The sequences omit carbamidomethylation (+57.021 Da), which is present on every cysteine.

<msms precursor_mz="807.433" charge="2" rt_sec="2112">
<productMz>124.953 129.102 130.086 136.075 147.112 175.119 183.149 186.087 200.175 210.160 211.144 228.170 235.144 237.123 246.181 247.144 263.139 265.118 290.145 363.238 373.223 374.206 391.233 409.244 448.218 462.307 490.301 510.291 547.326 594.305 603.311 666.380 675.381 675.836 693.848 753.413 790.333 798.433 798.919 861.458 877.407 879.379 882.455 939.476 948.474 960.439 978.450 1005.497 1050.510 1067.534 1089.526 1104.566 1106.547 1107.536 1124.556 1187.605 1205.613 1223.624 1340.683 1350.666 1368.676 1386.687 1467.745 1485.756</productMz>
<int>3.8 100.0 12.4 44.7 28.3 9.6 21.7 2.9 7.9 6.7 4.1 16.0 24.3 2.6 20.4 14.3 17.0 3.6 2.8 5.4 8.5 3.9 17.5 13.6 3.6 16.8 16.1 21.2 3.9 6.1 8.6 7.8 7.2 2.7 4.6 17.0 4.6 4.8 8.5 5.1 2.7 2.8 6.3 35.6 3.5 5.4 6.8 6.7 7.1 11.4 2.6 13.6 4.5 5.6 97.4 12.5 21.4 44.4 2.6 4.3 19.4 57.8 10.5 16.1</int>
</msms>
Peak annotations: 147.11 (y(1) +K) | 246.18 (y(2) +V) | 409.24 (y(3) +Y) | 510.29 (y(4) +T) | 666.38 (y(6) +GV) | 753.41 (y(7) +S) | 882.46 (y(8) +E) | 939.48 (y(9) +G) | 1067.53 (y(10) +Q) | 1124.56 (y(11) +G) | 1223.62 (y(12) +V) | 1386.69 (y(13) +Y) | 693.85 (y(13)++) | 1485.76 (y(14) +V) | 228.17 (b(2) +KV) | 391.23 (b(3) +Y) | 490.30 (b(4) +V) | 547.33 (b(5) +G) | 675.38 (b(6) +Q) | 948.47 (b(9) +GES) | 1005.50 (b(10) +G) | 1104.57 (b(11) +V) | 1205.61 (b(12) +T) | 603.31 (b(12)++) | 1368.68 (b(13) +Y) | 1467.75 (b(14) +V) | 129.10 (y(1)-H2O) | 130.09 (y(1)-NH3) | 1050.51 (y(10)-NH3) | 1106.55 (y(11)-H2O) | 1107.54 (y(11)-NH3) | 210.16 (b(2)-H2O) | 211.14 (b(2)-NH3) | 373.22 (b(3)-H2O) | 374.21 (b(3)-NH3) | 1187.61 (b(12)-H2O) | 594.31 (b(12)-H2O++) | 1350.67 (b(13)-H2O) | 675.84 (b(13)-H2O++) | 200.18 (a(2)) | 363.24 (a(3)) | 462.31 (a(4)) | 1340.68 (a(13)) | 798.92 (precursor-NH3++) | 186.09 (internal GQ) | 235.14 (internal VY-CO) | 237.12 (internal TY-CO) | 263.14 (internal VY) | 265.12 (internal TY) | 448.22 (internal YVGQ) | 136.08 (Y immonium)
Interpretation: KVYVGQGESGVTYVK
Match probability: 99%
Chemical formula: C73H116N18O23; Intensity explained: 91%; Bond coverage: 14 of 14; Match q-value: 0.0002; Neutral mass: 1612.851 Da

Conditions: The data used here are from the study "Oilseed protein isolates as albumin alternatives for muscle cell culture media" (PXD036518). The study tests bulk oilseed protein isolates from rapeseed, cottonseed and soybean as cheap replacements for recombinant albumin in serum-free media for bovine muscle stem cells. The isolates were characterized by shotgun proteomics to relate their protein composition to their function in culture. Sample details: organism: Brassica napus; material: rapeseed protein isolate; extract: alkaline extraction, acid precipitation, soluble at pH 7.2, ultrafiltration 3 kDa. The digestion used trypsin. Note that the data were acquired on Orbitrap Exploris 480 with HCD fragmentation.